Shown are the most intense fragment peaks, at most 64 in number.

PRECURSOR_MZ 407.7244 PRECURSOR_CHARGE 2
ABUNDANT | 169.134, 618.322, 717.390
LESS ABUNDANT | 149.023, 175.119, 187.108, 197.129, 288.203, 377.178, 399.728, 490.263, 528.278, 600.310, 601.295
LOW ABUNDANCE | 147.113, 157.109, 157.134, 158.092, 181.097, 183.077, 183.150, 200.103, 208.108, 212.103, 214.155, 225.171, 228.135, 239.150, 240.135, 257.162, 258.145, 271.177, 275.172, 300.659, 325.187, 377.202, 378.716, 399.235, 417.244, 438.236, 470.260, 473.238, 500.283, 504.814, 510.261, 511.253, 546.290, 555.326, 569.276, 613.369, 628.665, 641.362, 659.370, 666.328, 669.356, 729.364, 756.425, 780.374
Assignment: PVQLSDR
Match confidence: very strong, 99%
Modifications: none
Error: -0.3 ppm
Explained intensity: 62%
Neutral mass: 813.434 Da
Marked peaks:
157.109: y1-H2O
158.092: y1-NH3
169.134: a2
175.119: y1
197.129: b2
228.135: internal VQ
300.659: y5-H2O++
325.187: b3
377.178: y3
473.238: y4-NH3
490.263: y4
600.310: y5-H2O
601.295: y5-NH3
618.322: y5
717.390: y6

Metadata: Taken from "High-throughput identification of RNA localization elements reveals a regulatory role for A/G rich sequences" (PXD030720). The biological material was derived from Mus musculus. Conditions of this sample: material: RNA pull-down eluate from differentiated neuronal cell lysate; extract: desthiobiotinylated RNA affinity purification. Proteins were proteolysed with trypsin. Source instrument: Q Exactive HF. Where isotope peaks gave a fragment's charge, it was converted to its singly charged m/z.